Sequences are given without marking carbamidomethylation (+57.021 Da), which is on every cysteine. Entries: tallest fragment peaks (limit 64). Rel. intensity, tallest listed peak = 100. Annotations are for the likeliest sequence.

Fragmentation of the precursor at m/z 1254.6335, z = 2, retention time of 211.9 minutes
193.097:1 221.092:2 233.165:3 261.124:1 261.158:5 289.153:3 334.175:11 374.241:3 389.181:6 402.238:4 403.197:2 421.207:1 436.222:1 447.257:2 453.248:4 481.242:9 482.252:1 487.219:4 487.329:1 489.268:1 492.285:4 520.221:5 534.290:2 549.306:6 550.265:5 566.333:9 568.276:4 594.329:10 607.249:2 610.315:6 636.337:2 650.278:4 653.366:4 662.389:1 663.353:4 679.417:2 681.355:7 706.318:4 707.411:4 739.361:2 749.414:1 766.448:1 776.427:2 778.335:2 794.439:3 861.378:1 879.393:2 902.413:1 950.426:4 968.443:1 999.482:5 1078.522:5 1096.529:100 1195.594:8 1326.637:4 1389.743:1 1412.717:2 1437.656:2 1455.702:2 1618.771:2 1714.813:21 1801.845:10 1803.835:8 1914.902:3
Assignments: y9 (1096.53); y14 (1714.81); b3 (334.18); y15 (1801.85); b5 (594.33); b4 (481.24); a5 (566.33); y10 (1195.59); int(PYQ) (389.18); y5 (610.32); int(LF) (261.16); y9-H2O (1078.52); y8 (999.48); int(PYQM) (520.22); int(PPYEY) (650.28); y11 (1326.64); int(PPYE) (487.22); a4 (453.25); b6 (707.41); b7 (794.44); int(LFL) (374.24); y16 (1914.90); int(LF-CO) (233.17); int(PPYEYQ) (778.34); y12-NH3 (1437.66); y6 (739.36); b12 (1412.72); b7-H2O (776.43); y4 (447.26); a6 (679.42); b2 (221.09); y7 (902.41); a2 (193.10); int(LFLL) (487.33); a7 (766.45); int(PY) (261.12)
Best match: GYLFLLSPYQMVPPYEYQTAK (firm, 99%)
PTMs: none | Chemical formula: C121H174N24O32S | Error: +3.1 ppm | Protein: Protein TASOR (TASOR, Q9UK61) | Residues: 466-486 | Neutral mass: 2507.252 Da

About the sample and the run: The specimen is from Homo sapiens. Experimental condition: strain: LoVo. Digestion of the proteins employed trypsin. Which fragmentation method? HCD.